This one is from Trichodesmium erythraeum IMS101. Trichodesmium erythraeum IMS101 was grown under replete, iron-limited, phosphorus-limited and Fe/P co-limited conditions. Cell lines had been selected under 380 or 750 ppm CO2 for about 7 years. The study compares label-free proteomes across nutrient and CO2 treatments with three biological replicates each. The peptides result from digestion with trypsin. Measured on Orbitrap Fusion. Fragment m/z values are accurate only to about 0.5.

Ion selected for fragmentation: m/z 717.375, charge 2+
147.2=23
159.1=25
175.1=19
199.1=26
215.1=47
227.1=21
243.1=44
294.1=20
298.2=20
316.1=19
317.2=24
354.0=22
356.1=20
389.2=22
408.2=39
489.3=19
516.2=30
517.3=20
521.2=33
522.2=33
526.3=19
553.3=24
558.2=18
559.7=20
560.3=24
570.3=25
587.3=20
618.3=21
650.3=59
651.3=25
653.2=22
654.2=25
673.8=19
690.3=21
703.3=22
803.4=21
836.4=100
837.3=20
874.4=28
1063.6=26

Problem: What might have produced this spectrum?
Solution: {"LEQNLWELNFK": "very high, 99%"}

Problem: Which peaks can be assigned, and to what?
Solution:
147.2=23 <y1>
159.1=25 <W immonium>
175.1=19 <none>
199.1=26 <none>
215.1=47 <a2>
227.1=21 <none>
243.1=44 <b2>
294.1=20 <y2>
298.2=20 <none>
316.1=19 <none>
317.2=24 <none>
354.0=22 <none>
356.1=20 <none>
389.2=22 <none>
408.2=39 <y3>
489.3=19 <none>
516.2=30 <none>
517.3=20 <none>
521.2=33 <y4>
522.2=33 <none>
526.3=19 <none>
553.3=24 <none>
558.2=18 <none>
559.7=20 <none>
560.3=24 <none>
570.3=25 <a5>
587.3=20 <none>
618.3=21 <none>
650.3=59 <y5>
651.3=25 <y5 iso1>
653.2=22 <none>
654.2=25 <none>
673.8=19 <none>
690.3=21 <none>
703.3=22 <none>
803.4=21 <none>
836.4=100 <y6>
837.3=20 <y6 iso1>
874.4=28 <none>
1063.6=26 <y8>

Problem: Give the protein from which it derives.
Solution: Dihydroorotate dehydrogenase (quinone) (pyrD, Q113R9), residues 62 to 72.

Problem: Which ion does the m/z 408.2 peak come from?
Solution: That peak, m/z 408.2, is y3: the last 3 residues (NFK), charge 1+.